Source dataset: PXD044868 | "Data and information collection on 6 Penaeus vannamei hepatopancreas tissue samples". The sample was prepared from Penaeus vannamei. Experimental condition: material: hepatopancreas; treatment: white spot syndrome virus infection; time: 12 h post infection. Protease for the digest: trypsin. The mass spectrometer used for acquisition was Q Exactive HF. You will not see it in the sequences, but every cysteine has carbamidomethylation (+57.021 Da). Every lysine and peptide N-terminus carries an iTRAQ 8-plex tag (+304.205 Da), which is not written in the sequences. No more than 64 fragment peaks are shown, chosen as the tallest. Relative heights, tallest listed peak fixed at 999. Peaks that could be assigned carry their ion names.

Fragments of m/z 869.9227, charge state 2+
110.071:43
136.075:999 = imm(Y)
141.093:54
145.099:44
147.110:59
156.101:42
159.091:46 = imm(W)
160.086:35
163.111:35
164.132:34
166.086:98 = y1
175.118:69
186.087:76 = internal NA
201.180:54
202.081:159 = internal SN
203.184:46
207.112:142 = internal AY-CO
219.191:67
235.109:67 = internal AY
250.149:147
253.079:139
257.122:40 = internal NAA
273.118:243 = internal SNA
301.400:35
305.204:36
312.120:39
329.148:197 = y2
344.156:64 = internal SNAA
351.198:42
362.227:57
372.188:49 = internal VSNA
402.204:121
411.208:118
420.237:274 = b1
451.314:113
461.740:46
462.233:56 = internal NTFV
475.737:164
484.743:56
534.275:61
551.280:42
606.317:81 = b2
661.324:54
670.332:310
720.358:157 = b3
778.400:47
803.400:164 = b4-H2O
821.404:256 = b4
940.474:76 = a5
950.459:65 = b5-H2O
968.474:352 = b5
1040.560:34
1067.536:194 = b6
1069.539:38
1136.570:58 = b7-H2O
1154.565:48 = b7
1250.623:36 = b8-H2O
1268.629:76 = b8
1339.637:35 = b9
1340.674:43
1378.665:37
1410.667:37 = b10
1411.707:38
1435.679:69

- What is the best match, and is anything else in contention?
  DWNTFVSNAAYF, high

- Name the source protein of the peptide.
  Hemocyanin subunit L2 (C7M84_018727, A0A3R7NPL9), residues 118 to 129 (shared; other genes: 8).